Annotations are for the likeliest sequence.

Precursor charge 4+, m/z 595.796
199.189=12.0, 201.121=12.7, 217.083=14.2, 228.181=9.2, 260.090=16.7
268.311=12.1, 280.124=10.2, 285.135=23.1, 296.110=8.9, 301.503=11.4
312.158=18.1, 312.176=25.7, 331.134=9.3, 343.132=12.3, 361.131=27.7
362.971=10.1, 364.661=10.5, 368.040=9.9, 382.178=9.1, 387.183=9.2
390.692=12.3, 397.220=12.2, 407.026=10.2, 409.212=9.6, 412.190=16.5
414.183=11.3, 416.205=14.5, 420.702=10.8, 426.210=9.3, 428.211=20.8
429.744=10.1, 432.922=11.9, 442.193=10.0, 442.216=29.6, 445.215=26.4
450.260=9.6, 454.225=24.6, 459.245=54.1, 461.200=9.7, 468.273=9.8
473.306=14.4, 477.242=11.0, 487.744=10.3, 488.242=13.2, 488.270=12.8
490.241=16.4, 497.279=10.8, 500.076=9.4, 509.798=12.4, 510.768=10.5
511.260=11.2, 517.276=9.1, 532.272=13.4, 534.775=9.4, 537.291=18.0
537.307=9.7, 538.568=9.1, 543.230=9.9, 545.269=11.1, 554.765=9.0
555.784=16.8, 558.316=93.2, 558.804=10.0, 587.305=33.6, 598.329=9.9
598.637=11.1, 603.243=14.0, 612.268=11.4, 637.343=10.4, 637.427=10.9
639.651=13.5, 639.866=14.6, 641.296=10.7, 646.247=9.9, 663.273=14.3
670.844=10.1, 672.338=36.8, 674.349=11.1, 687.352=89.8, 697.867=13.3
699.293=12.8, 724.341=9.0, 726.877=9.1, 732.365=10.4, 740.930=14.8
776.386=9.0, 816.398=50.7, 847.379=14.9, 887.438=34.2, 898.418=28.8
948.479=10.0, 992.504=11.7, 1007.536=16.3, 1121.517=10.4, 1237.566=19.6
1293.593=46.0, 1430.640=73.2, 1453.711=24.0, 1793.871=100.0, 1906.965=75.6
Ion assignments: 312.176 [y2]; 459.245 [y3]; 558.316 [y4]; 687.352 [y5]; 816.398 [y6]; 887.438 [y7]; 487.744 [y8²⁺]; 1121.517 [y9]; 1293.593 [y11]; 1430.640 [y12]; 1793.871 [y15]; 598.637 [y15³⁺]; 1906.965 [y16]; 260.090 [b3]; 361.131 [b4]; 587.305 [b6]; 442.216 [y3-NH3]; 217.083 [internal DT]; 285.135 [internal FH]
Matches:
- SGDTLLLLHHGDFSAEEVFHR (prob. 0.99)
PTMs: none | Bonds covered: 14 of 20 | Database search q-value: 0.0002 | Protein match: Transmembrane protein 43 (TMEM43, Q9BTV4) | Protein positions: 279-299 | Organism: Homo sapiens | Order not fixed by the main ion series: S1-D3, L7-H9, G11-D12, H20-R21

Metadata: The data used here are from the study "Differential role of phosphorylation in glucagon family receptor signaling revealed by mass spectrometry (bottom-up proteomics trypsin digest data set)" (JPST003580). Sampled organism(s): Homo sapiens. Enzymatic digestion was performed using trypsin.